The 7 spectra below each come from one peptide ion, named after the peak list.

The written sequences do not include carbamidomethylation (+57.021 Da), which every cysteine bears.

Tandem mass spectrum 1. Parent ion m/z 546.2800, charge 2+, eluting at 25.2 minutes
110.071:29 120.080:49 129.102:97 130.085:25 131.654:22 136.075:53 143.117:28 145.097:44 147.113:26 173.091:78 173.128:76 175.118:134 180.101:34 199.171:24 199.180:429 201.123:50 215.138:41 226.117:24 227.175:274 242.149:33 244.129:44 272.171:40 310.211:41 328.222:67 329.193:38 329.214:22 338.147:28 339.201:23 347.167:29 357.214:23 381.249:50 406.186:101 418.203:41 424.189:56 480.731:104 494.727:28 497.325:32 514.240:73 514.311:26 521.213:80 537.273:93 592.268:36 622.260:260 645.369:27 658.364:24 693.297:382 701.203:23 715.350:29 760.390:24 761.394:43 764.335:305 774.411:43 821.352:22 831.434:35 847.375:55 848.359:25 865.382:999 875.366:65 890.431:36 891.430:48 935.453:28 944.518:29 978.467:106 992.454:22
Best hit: ILTAATDACR 0.99
Ion assignments: internal TA-CO (145.10); internal TA (173.09); y1 (175.12); a2 (199.18); internal LT (215.14); internal TAA-H2O (226.12); b2 (227.18); internal TAA (244.13); b3-H2O (310.21); b3 (328.22); y6-H2O 2+ (338.15); internal LTAA (357.21); b4-H2O (381.25); y3 (406.19); y8-H2O 2+ (424.19); y9-H2O 2+ (480.73); y4 (521.21); parent-H2O 2+ (537.27); y5 (622.26); y6 (693.30); y7 (764.34); y8-H2O (847.38); y8-NH3 (848.36); y8 (865.38); y9 (978.47)

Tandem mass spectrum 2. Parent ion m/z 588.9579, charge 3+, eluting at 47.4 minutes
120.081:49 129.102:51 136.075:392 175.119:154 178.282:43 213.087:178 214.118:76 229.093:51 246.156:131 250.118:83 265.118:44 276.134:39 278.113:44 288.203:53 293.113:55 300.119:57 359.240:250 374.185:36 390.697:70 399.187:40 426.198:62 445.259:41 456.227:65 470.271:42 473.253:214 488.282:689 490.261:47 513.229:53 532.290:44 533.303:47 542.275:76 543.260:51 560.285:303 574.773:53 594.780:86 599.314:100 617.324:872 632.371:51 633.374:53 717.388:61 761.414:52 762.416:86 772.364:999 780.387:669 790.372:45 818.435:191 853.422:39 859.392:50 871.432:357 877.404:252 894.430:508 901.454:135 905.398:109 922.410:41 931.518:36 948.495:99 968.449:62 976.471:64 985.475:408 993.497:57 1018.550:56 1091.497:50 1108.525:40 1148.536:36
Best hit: KMNVSPDVNYEELAR 0.99
Ion assignments: imm Y (136.08); y1 (175.12); internal PD (213.09); internal NV (214.12); y2 (246.16); internal NY-CO (250.12); internal YE-CO (265.12); internal NY (278.11); internal YE (293.11); internal SPD (300.12); y3 (359.24); b3 (374.19); y6 2+ (390.70); internal VSPD (399.19); internal PDVN (426.20); a4 (445.26); b4-NH3 (456.23); y4-H2O (470.27); b4 (473.25); y4 (488.28); a5 (532.29); b5-H2O (542.28); b5-NH3 (543.26); b5 (560.29); b10 2+ (574.77); y10-NH3 2+ (594.78); y5-H2O (599.31); y5 (617.32); b7 (772.36); y6 (780.39); b8-H2O (853.42); b8 (871.43); y7-NH3 (877.40); y7 (894.43); b9-NH3 (968.45); y8-NH3 (976.47); b9 (985.48); y8 (993.50); y9-NH3 (1091.50); y9 (1108.53); b10 (1148.54)

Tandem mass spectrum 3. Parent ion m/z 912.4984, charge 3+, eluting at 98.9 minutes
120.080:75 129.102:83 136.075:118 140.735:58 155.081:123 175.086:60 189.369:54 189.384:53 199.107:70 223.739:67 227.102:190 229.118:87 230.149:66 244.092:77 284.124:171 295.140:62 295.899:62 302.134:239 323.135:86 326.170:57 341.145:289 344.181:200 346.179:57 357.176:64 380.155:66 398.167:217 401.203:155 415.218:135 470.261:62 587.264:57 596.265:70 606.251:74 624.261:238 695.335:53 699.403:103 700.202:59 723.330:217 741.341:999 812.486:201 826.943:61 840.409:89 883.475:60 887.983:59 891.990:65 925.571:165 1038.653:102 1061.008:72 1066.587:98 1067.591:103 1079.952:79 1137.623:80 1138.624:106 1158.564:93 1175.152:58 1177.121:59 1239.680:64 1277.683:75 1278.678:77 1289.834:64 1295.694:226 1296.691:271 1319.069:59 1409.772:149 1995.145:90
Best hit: ITKLDQILLNGNNITMLVPGGEGPEV 0.90
Ion assignments: y2-H2O (229.12); internal GGE (244.09); internal EGP (284.12); y3-H2O (326.17); internal PGGE (341.15); y3 (344.18); internal ITM (346.18); internal LDQ (357.18); internal PGGEG (398.17); y4 (401.20); internal LDQI (470.26); y6 (587.26); b6 (699.40); y8-H2O (723.33); y8 (741.34); b7 (812.49); y9 (840.41); b16-NH3 2+ (883.48); b16 2+ (891.99); b8 (925.57); b9 (1038.65); b20-NH3 2+ (1066.59); b18 (1995.15)

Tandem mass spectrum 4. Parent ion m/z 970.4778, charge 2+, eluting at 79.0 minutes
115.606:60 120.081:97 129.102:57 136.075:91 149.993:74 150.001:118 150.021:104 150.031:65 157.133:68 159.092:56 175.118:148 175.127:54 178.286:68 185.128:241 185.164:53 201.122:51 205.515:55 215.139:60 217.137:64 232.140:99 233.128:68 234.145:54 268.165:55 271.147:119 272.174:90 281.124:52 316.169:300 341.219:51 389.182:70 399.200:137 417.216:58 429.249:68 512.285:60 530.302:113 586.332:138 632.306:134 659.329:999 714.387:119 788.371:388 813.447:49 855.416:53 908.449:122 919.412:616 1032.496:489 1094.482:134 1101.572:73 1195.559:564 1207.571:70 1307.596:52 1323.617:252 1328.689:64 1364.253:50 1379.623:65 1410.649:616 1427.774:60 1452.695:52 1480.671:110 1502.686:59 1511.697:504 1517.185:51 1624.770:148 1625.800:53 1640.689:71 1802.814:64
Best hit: ALMLTSQYLMEPCGLGR 0.99
Ion assignments: imm Y (136.08); a2 (157.13); y1 (175.12); b2 (185.13); internal LT (215.14); y2 (232.14); b3 (316.17); b4 (429.25); b5-H2O (512.29); b5 (530.30); y6 (659.33); y7 (788.37); b8 (908.45); y8 (919.41); y9 (1032.50); y10 (1195.56); y11 (1323.62); y12 (1410.65); y13 (1511.70); y14 (1624.77)

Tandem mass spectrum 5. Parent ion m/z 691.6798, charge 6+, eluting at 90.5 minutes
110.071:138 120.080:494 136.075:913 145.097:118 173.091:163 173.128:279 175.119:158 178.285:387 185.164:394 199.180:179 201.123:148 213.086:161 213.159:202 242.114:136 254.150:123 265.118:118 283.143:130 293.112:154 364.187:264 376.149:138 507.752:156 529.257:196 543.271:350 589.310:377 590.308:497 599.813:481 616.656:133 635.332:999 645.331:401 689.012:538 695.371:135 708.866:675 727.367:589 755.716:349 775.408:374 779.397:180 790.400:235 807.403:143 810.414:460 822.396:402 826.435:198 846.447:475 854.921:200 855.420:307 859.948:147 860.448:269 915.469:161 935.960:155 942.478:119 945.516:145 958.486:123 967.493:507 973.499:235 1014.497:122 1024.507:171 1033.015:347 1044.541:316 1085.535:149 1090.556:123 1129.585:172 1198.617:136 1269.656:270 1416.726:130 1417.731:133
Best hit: VLDPSHHDIALAFYETASLMSQVSHTHLAFVHGVCVR 0.99
Ion assignments: imm H (110.07); imm F (120.08); imm Y (136.08); internal TA-CO (145.10); internal TA (173.09); internal SL-CO (173.13); y1 (175.12); a2 (185.16); internal SL (201.12); internal DP (213.09); b2 (213.16); internal YE-CO (265.12); internal YE (293.11); y6 2+ (364.19); b9 2+ (507.75); b10 2+ (543.27); y5 (590.31); b11 2+ (599.81); b12 2+ (635.33); y17 3+ (645.33); y18 3+ (689.01); b13 2+ (708.87); y6 (727.37); y20 3+ (755.72); y21 3+ (779.40); b14 2+ (790.40); y14 2+ (810.41); y7 (826.44); b15 2+ (854.92); b15 2+ 13C (855.42); y15 2+ (859.95); y15 2+ 13C (860.45); y16-NH3 2+ (915.47); y17-H2O 2+ (958.49); y17 2+ (967.49); y8 (973.50); b9 (1014.50); y18-NH3 2+ (1024.51); y18 2+ (1033.02); y9 (1044.54); b10 (1085.54); b11 (1198.62); b12 (1269.66); b13 (1416.73); b13 13C (1417.73)

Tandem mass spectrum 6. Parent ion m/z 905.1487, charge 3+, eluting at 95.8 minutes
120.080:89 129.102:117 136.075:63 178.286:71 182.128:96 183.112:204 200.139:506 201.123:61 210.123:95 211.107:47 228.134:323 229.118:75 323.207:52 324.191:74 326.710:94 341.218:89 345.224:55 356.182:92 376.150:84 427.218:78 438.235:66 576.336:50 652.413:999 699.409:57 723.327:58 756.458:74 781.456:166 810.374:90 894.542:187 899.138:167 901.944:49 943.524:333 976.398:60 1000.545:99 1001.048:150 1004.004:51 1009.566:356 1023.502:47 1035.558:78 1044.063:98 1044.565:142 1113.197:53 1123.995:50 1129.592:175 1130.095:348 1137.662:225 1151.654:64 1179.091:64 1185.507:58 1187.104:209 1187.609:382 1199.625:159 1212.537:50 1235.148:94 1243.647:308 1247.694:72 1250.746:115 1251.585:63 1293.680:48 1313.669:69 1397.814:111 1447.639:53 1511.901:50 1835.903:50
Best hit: QVLDGNSNPYDIFLKDLEPPIVAR 0.99
Ion assignments: imm F (120.08); imm Y (136.08); a2 (200.14); internal LD-CO (201.12); b2-H2O (210.12); b2-NH3 (211.11); b2 (228.13); internal LD (229.12); b3-H2O (323.21); b3-NH3 (324.19); y6 2+ (326.71); b3 (341.22); y3 (345.22); internal PYD (376.15); b4-H2O (438.24); y6 (652.41); y12 2+ (699.41); y7 (781.46); b8-H2O (810.37); y8 (894.54); parent-H2O 3+ (899.14); y16 2+ (943.52); y17 2+ (1000.55); y17 2+ 13C (1001.05); y9 (1009.57); y18 2+ (1044.06); y18 2+ 13C (1044.57); y20 2+ (1129.59); y20 2+ 13C (1130.10); y10 (1137.66); b11-H2O (1185.51); y21 2+ (1187.10); y21 2+ 13C (1187.61); y22 2+ (1243.65); y11 (1250.75); y12 (1397.81)

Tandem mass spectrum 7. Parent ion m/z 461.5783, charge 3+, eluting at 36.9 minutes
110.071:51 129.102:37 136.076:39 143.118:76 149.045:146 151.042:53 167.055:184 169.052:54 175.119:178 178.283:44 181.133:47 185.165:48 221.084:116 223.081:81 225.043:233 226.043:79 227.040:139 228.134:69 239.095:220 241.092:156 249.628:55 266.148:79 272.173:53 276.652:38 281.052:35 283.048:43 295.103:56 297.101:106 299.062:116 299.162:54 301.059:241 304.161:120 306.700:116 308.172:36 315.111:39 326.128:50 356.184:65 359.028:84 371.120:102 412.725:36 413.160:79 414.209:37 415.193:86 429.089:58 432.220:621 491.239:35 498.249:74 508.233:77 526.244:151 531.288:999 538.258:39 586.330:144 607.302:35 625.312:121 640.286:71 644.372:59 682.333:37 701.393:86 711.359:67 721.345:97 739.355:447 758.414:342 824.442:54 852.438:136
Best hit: MGHSLVGGIVQER 0.99
Ion assignments: imm H (110.07); y1 (175.12); internal VQ (228.13); y4 2+ (266.15); y2 (304.16); b3 (326.13); b4 (413.16); y3-H2O (414.21); y3-NH3 (415.19); y3 (432.22); a5 (498.25); b5-H2O (508.23); b5 (526.24); y4 (531.29); b6-H2O (607.30); b6 (625.31); y5 (644.37); b7 (682.33); y6 (701.39); a8 (711.36); b8-H2O (721.35); b8 (739.36); y7 (758.41); a9 (824.44); b9 (852.44)

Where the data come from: The sample derives from Homo sapiens. Sample conditions: strain: U2OS; material: cells; genotype: overexpression of TMEM55B-GFP; extract: GFP immunoprecipitation, gel bands. Proteolysis: trypsin. MS/MS on Orbitrap Fusion Lumos, fragmentation by HCD.